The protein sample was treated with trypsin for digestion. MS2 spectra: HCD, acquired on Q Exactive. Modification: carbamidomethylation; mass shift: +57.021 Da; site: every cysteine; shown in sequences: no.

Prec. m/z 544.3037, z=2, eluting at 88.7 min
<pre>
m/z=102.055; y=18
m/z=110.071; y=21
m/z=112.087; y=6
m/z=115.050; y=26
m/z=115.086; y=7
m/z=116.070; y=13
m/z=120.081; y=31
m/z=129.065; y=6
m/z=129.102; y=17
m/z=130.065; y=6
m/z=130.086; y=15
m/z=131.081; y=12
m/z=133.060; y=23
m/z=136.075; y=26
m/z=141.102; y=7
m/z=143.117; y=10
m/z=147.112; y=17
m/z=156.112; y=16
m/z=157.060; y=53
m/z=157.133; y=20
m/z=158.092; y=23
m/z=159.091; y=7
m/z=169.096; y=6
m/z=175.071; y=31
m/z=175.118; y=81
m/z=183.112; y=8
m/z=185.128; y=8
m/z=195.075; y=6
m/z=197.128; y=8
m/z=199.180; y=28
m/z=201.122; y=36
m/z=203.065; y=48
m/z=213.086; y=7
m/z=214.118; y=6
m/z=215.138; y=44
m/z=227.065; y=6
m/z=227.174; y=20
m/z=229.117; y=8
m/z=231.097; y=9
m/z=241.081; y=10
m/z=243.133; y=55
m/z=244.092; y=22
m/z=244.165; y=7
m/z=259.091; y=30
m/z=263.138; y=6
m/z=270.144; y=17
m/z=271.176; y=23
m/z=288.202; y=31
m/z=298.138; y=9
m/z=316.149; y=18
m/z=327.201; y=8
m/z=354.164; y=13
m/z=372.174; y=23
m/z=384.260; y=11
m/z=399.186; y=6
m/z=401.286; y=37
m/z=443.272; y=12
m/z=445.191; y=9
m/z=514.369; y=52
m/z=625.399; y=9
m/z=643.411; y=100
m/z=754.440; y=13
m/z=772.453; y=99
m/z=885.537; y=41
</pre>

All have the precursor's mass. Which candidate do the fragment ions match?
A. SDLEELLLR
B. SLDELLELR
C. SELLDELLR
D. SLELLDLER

The answer is SDLEELLLR, option A. Matches among the b and y ions: 11 for A, 7 for B, 3 for C and 2 for D.

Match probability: 0.99
Peaks accounted for:
175.12 → y(1)
288.20 → y(2)
401.29 → y(3)
514.37 → y(4)
643.41 → y(5)
772.45 → y(6)
885.54 → y(7)
443.27 → y(7)^2
203.07 → b(2)
316.15 → b(3)
445.19 → b(4)
158.09 → y(1)-17
271.18 → y(2)-17
384.26 → y(3)-17
625.40 → y(5)-18
754.44 → y(6)-18
298.14 → b(3)-18
175.07 → a(2)
199.18 → int LL-28
201.12 → int DL-28
215.14 → int LE-28
227.17 → int LL
229.12 → int DL
231.10 → int EE-28
241.08 → int EE-18
243.13 → int LE
259.09 → int EE
354.16 → int LEE-18
372.17 → int LEE
102.06 → immonium E
112.09 → immonium R-17